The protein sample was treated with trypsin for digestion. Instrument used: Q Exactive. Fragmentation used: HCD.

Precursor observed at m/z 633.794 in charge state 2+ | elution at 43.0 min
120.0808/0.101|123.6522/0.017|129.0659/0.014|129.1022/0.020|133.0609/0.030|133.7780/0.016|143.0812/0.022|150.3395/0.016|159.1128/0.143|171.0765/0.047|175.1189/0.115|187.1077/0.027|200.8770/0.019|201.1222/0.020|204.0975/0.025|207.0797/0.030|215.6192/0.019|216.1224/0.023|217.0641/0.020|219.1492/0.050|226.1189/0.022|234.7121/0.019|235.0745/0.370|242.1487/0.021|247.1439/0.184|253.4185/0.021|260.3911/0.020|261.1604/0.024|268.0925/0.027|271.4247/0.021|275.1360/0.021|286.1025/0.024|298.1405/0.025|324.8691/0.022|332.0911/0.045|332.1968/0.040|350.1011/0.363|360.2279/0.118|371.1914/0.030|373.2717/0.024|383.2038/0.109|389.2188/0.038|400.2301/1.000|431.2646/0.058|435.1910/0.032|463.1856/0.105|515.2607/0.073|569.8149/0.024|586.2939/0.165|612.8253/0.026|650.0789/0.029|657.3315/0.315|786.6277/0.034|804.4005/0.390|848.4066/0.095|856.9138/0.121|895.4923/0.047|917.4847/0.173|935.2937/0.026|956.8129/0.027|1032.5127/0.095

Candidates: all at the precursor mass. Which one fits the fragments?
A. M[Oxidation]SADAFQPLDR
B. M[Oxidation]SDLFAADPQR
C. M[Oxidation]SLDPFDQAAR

Candidate B. Ion types: b and y; matched: 3 for A, 11 for B and 5 for C.

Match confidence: 99%
Marked peaks:
y1 175.1189
y3 400.2301
y4 515.2607
y5 586.2939
y6 657.3315
y7 804.4005
y8 917.4847
y9 1032.5127
b2 235.0745
b3 350.1011
b4 463.1856
y3-NH3 383.2038
b2-CH4SO 171.0765
b2-H2O 217.0641
b3-CH4SO 286.1025
b3-H2O 332.0911
a2 207.0797
a4 435.1910
int(AA) 143.0812
int(PQ) 226.1189
int(LF) 261.1604
int(LFA) 332.1968
imm F 120.0808